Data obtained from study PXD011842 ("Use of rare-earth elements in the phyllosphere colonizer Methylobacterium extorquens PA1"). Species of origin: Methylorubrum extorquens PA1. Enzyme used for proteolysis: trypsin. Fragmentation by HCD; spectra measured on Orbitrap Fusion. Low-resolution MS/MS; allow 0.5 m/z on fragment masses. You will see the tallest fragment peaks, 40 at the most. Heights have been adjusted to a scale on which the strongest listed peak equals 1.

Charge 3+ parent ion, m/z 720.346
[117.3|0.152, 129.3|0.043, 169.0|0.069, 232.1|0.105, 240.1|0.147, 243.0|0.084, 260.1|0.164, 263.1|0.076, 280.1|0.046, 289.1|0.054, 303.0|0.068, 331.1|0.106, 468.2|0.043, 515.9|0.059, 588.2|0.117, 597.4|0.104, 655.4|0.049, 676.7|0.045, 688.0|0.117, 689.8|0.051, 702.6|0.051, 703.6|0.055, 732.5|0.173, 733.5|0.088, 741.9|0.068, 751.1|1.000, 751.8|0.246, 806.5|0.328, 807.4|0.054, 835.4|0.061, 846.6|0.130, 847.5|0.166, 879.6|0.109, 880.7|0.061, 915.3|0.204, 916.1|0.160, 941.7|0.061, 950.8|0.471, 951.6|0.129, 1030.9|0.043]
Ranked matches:
1) VC[Carbamidomethyl]AAEQPPLSMKDGSGLENR (near certain)
Modified residues: carbamidomethylation on C2; Chemical formula: C88H147N27O32S2; Bond coverage: 10 of 19; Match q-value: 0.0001; Observed mass: 2158.016 Da; Residues the ladder does not order: V1-C2, E5-Q6, P8-L9, S10-K12, G14-S15, G16-E18, N19-R20
Matched peaks: 232.1 -> a2+ | 260.1 -> b2+ | 289.1 -> y2+ | 303.0 -> a3+ | 331.1 -> b3+ | 588.2 -> y5+ | 597.4 -> y11++ | 702.6 -> y13++ | 732.5 -> y7+ | 733.5 -> y7+ 13C | 741.9 -> y14-H2O++ | 751.1 -> y14++ | 835.4 -> b8-H2O+ | 847.5 -> y8+ | 879.6 -> y16++ | 915.3 -> y17++ | 950.8 -> y18++